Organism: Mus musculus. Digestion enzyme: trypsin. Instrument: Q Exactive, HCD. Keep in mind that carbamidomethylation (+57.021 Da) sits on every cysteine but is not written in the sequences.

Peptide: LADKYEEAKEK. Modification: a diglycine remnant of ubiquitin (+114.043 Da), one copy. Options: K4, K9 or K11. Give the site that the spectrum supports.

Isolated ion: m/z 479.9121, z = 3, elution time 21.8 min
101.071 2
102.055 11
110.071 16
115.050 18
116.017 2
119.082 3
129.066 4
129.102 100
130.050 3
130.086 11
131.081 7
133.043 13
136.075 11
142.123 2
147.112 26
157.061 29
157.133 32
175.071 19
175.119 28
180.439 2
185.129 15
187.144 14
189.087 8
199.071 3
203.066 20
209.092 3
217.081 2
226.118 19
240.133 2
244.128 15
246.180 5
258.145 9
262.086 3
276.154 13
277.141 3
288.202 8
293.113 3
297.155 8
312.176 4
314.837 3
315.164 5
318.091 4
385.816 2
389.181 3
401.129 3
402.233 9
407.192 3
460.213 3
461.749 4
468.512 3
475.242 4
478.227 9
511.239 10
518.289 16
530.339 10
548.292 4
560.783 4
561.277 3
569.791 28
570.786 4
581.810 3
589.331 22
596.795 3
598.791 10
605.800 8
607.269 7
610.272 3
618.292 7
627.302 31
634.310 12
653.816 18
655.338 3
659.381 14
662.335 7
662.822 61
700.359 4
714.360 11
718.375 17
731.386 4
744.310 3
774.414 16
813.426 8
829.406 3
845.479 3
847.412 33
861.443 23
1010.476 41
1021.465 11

Evidence: y1 at 147.112 and y2 at 276.154. Fits K9. Does not fit K11. Supporting ion data: y4 at 589.331, y6 at 847.412 and y7 at 1010.476. Fit: K9, not K4. The answer is K9, corresponding to LADKYEEAK[GG]EK.

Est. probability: 0.99
Interpreted peaks: 129.102 is y1-H2O | 662.822 is y10²⁺ | 1010.476 is y7 | 847.412 is y6 | 157.133 is a2 | 627.302 is y9²⁺ | 569.791 is y8²⁺ | 147.112 is y1 | 589.331 is y4 | 653.816 is y10-H2O²⁺ | 718.375 is y5 | 518.289 is y3 | 185.129 is b2 | 276.154 is y2 | 102.055 is Imm-E | 136.075 is Imm-Y | 130.086 is y1-NH3 | 478.227 is internal ADKY | 258.145 is y2-H2O | 618.292 is y9-H2O²⁺ | 315.164 is internal ADK | 560.783 is y8-H2O²⁺ | 700.359 is y5-H2O | 561.277 is y8-NH3²⁺ | 829.406 is y6-H2O | 407.192 is internal DKY